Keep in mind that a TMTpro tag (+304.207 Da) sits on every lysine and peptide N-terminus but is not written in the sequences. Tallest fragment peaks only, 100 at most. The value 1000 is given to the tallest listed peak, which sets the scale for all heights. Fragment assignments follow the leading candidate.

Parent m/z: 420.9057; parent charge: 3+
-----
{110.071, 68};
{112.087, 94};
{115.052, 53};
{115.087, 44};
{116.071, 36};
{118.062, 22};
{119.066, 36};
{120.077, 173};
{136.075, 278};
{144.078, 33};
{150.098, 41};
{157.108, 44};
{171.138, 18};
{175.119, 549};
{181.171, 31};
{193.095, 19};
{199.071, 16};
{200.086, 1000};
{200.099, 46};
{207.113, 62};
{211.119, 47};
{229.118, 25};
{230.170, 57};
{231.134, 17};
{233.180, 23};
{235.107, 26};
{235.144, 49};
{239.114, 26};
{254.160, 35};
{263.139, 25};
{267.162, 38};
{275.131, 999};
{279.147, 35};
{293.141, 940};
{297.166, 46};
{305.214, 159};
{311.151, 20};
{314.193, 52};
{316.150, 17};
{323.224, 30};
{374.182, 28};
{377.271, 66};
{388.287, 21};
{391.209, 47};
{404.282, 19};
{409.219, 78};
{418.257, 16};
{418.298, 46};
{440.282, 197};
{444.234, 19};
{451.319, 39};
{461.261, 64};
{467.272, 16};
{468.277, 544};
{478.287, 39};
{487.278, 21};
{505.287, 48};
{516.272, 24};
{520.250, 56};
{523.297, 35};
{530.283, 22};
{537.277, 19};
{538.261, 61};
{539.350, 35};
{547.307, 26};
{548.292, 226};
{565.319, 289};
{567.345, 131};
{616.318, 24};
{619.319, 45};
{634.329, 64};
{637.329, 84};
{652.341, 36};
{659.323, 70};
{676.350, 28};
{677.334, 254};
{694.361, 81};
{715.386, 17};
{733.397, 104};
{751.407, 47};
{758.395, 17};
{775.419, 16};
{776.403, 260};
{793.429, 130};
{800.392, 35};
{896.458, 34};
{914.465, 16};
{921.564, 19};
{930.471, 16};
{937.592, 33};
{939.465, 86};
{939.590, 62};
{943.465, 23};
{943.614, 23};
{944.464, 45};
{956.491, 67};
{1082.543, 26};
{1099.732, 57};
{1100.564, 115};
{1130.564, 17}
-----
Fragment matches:
y1 +R 175.12
y3 +FR 478.29
y4 +S 565.32
y5 +E 694.36
y6 +V 793.43
b1 +Y 468.28
b2 +V 567.35
y1-H2O 157.11
y2-NH3 314.19
y3-NH3 461.26
y3-NH3(2+) 231.13
y4-H2O 547.31
y4-NH3 548.29
y5-H2O 676.35
y5-NH3 677.33
y6-H2O 775.42
y6-NH3 776.40
a1 440.28
a2 539.35
VES internal 316.15
SFR internal 391.21
ESFR internal 520.25
imm. R-NH3 112.09
imm. Y 136.08
whole tag 305.21
Best match: YVESFRR (prob. 0.99)
Mods: only the fixed ones; Calculated monoisotopic mass: 1259.6947 Da; Error: +0.4 ppm; Share of listed intensity explained: 38%; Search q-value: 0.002; Protein: Histamine N-methyltransferase (Hnmt, Q91VF2); Location: 15-21; Precursor neutral mass: 1259.695 Da

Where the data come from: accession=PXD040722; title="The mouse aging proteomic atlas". The sample is from Mus musculus. The sample: strain: C57BL/6J; genotype: wild type; mixed in run: ages 6, 15, 24 and 30 months. Enzyme: trypsin. Spectrometer: Orbitrap Fusion Lumos.